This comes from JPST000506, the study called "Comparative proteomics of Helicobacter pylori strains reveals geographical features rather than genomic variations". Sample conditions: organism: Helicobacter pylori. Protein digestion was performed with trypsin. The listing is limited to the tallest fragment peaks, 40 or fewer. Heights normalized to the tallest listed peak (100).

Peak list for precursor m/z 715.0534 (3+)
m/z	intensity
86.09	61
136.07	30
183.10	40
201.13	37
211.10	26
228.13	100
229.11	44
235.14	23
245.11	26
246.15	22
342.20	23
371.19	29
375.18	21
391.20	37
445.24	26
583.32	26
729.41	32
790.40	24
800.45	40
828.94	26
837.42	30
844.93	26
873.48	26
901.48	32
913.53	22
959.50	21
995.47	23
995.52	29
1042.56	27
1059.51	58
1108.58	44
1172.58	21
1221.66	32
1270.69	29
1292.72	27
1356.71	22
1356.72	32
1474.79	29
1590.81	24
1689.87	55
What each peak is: {"800.45": "y6", "201.13": "a2", "729.41": "y5", "901.48": "y15^2+", "1270.69": "y10", "1474.79": "y12", "1042.56": "y8", "844.93": "y14^2+", "873.48": "b8", "1590.81": "b14-H2O", "342.20": "b3", "913.53": "y7"}
Proposed peptide: EVLIVDGFDLELAH(+57.02)QLFK
Match confidence: very low, 35%
Neutral mass: 2142.138 Da